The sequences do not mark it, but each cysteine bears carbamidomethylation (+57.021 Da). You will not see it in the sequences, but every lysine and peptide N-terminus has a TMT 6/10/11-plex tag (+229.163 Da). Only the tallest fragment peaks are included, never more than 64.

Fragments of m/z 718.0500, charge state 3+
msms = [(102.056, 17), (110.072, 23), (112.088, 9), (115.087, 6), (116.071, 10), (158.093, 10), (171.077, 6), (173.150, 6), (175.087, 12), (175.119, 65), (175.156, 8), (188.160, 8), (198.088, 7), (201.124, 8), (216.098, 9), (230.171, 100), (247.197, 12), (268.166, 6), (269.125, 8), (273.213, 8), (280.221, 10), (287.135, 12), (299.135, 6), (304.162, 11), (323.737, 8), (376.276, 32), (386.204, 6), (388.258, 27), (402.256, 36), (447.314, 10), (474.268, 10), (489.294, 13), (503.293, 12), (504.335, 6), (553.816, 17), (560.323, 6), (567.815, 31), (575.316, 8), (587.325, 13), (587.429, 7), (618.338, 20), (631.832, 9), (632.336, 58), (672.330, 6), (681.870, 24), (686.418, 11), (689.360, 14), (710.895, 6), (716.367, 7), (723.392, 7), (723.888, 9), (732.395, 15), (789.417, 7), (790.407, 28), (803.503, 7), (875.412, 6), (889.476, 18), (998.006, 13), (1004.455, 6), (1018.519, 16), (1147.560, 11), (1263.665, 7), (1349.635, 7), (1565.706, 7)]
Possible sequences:
* KACGVCEPCQQK - 0.90
Theoretical neutral mass: 2151.1207 Da
Error: +3.5 ppm
Bonds covered: 5 of 11
Source protein: Methylcytosine dioxygenase TET1 (Tet1, Q3URK3)
Protein positions: 572-583
Precursor neutral mass: 2151.128 Da
Peaks accounted for: 102.056 immonium E; 230.171 tag ion; 376.276 y1; 504.335 y2; 567.815 b6(2+); 587.429 b1; 632.336 b7(2+); 889.476 y5; 1018.519 y6; 1263.665 b7; 1565.706 y11

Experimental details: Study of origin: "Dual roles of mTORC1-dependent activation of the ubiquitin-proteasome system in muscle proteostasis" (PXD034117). Taxon: Mus musculus. Sample conditions: material: skeletal muscle. For digestion, trypsin was used. Instrument: Q Exactive HF.